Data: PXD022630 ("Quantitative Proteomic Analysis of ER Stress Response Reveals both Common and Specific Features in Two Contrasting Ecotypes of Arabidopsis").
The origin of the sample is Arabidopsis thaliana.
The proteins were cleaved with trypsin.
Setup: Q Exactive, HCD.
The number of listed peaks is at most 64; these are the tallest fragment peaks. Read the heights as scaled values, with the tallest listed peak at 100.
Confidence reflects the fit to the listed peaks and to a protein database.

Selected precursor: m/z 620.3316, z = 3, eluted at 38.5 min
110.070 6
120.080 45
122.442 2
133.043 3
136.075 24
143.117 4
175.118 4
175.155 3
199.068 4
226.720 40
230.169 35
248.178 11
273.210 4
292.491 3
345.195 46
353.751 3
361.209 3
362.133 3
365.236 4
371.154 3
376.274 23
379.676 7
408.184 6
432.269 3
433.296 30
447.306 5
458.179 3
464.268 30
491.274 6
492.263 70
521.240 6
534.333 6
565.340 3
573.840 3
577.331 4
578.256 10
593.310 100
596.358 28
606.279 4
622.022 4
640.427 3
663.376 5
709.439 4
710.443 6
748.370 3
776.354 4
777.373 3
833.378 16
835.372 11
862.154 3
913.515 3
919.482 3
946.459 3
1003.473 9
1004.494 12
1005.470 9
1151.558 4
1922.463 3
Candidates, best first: {"[+229.1629]-MC[+57.0215]GPTGIGFLYGK[+229.1629]": 0.99}
PTMs: a TMT 6/10/11-plex tag on the N-terminus, carbamidomethylation on C2 and a TMT 6/10/11-plex tag on K13
Formula: C79[13C]8H137N17[15N]2O21S2
Monoisotopic mass: 1857.9887 Da
Mass error: -8.4 ppm
Explained intensity: 35%
Protein match: Cysteine desulfurase 1, chloroplastic (NFS2, Q93WX6)
Location: 276-288
Protein's organism: Arabidopsis thaliana
Stretches of unproven order: P4-T5
Fragment matches: 376.274 is y1+ | 433.296 is y2+ | 596.358 is y3+ | 709.439 is y4+ | 913.515 is y6+ | 361.209 is b1+ | 521.240 is b2+ | 578.256 is b3+ | 776.354 is b5+ | 833.378 is b6+ | 946.459 is b7+ | 1003.473 is b8+ | 748.370 is a5+ | 120.080 is imm. F | 133.043 is imm. C(cam) | 136.075 is imm. Y | 230.169 is cleaved tag